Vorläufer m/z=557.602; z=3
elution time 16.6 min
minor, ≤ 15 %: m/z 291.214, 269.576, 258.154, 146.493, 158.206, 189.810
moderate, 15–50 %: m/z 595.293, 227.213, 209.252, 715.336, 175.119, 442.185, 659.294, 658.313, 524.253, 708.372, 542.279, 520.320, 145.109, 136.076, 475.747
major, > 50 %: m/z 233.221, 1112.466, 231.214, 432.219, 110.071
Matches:
1. (+144.10)-GTEPEGPSLAHEM(+15.99)R (confidence 85%)
Elemental formula: C66[13C]3H111N20[15N]O25S
Monoisotopic mass: 1669.7852 Da
Backbone bonds with an ion: 5 of 13
Observed mass: 1669.784 Da
Specificity: one end was not made by the enzyme
Order taken from the database: G1-E3, P4-E5, P7-L9, A10-M13
Marked peaks:
- imm H, 110.07
- intact tag, 145.11
- y1+, 175.12
- y2-CH4SO+, 258.15
- b3+, 432.22
- y4-CH4SO+, 524.25
- y5-CH4SO+, 595.29
- b5+, 658.31
- y5+, 659.29
- y6-CH4SO+, 708.37
- b6+, 715.34

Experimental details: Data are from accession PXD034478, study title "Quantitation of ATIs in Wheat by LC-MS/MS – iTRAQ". The study's record names Triticum aestivum and Triticum turgidum subsp. durum. Amylase/trypsin inhibitors (ATIs) were silenced in common wheat (Bobwhite, by RNAi) and durum wheat (Svevo, by CRISPR-Cas9 editing), and controls and silenced lines were compared by several LC-MS/MS quantitation approaches. In this iTRAQ dataset each durum or common wheat repetition combined the control cultivar (two channels) and one silenced line (two channels) in a 4-plex, fractionated into 12 high-pH fractions. Experimental condition: material: wholemeal flour (grain); extract: total extractable protein (50% 1-propanol, Tris-HCl, DTT), tryptic peptides; itraq mix: control cultivar (114, 116) and ATI-silenced line (115, 117). The peptides result from digestion with trypsin. The measurements were made on Q Exactive HF.